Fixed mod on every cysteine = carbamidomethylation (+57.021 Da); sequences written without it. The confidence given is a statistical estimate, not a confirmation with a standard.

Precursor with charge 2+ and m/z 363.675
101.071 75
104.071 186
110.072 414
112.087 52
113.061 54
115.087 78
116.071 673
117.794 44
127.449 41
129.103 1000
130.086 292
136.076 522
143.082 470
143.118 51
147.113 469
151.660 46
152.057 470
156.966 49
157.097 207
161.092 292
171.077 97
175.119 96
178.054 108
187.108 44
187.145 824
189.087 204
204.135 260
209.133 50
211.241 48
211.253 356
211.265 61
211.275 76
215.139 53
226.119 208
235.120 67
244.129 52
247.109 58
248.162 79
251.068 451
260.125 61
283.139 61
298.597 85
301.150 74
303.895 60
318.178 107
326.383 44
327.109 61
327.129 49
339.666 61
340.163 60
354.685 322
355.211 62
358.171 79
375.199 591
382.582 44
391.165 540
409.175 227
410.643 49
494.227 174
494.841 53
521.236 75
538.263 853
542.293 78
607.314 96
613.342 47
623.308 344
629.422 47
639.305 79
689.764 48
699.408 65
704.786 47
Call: STYGNGK, 99%
PTMs: none | Formula: C30H47N9O12 | Backbone bonds with an ion: 6 of 6 | Source protein: Uridylate-specific endoribonuclease (ENDOU, P21128) | Position in protein: 392-398 | Residues the ladder does not order: none
Ion assignments: 129.103 y1-H2O, 130.086 y1-NH3, 136.076 imm(Y), 147.113 y1, 161.092 a2, 171.077 b2-H2O, 187.108 y2-NH3, 189.087 b2, 204.135 y2, 301.150 y3-NH3, 318.178 y3, 358.171 y4-NH3, 375.199 y4, 391.165 b4-H2O, 409.175 b4, 521.236 y5-NH3, 538.263 y5, 639.305 y6

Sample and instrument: The sample derives from Homo sapiens. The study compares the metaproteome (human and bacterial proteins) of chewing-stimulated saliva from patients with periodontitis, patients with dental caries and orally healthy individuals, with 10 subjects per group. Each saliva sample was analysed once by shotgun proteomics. Saliva lysed in guanidine/TCEP/chloroacetamide, heated, sonicated, digested with LysC and trypsin, C18 Sep-Pak desalted; 2 h nano-LC on 50 cm C18 column, Q Exactive HF, positive mode, top12 DDA HCD. The sample: material: stimulated saliva; extract: LysC and trypsin digest; method: nano-LC C18 reversed phase, Q Exactive HF, top12 DDA HCD. Digestion enzyme: trypsin. Fragmentation technique: HCD.